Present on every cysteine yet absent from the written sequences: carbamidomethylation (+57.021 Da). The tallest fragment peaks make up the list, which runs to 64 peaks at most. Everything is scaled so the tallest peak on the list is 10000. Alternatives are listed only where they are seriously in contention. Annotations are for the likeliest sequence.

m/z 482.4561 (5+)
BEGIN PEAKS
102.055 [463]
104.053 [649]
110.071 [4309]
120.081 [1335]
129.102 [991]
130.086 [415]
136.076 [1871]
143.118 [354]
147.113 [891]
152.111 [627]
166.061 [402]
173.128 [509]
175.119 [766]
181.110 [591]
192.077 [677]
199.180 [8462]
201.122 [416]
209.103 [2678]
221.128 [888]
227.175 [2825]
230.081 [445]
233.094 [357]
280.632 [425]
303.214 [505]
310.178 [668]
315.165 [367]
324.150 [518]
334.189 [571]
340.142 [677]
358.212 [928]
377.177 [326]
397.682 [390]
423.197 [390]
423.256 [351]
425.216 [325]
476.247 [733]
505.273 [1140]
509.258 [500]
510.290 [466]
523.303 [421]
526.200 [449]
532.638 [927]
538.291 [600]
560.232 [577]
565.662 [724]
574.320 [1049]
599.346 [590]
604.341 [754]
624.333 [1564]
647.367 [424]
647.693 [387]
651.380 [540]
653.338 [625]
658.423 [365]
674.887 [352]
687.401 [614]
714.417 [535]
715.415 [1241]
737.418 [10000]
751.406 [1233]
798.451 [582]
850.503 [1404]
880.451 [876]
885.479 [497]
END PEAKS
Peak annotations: y1 at 147.113, y2 at 303.214, y2^2 at 152.111, y4 at 505.273, y5 at 604.341, y6 at 751.406, y7 at 880.451, y8^2 at 509.258, y13^2 at 798.451, y13^3 at 532.638, y14^3 at 565.662, y15^3 at 599.346, y17^3 at 647.367, b2 at 209.103, b3 at 340.142, y1-18 at 129.102, y1-17 at 130.086, a2 at 181.110, E immonium at 102.055, M immonium at 104.053, H immonium at 110.071, F immonium at 120.081
Leading candidate: AHMEGSTVVRPLLHEFVSDRK
Confidence in the match: very strong
Close rivals: none found
Modifications: none; Molecular formula: C105H170N32O31S; Theoretical neutral mass: 2407.2430 Da; Error: +0.4 ppm; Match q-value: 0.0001; Source protein: Sucrase-isomaltase, intestinal (Mgam, A0A571BF69); Protein positions: 2495-2515; Observed mass: 2407.244 Da; Stretches of unproven order: A1-H2, G5-S6, V9-L13, S18-D19

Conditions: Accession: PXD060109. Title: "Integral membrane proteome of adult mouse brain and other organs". Organism of origin: Mus musculus. Experimental condition: genotype: wild type; material: intestine; extract: integral membrane fraction (carbonate-extracted); time: adult. The protein sample was treated with trypsin for digestion.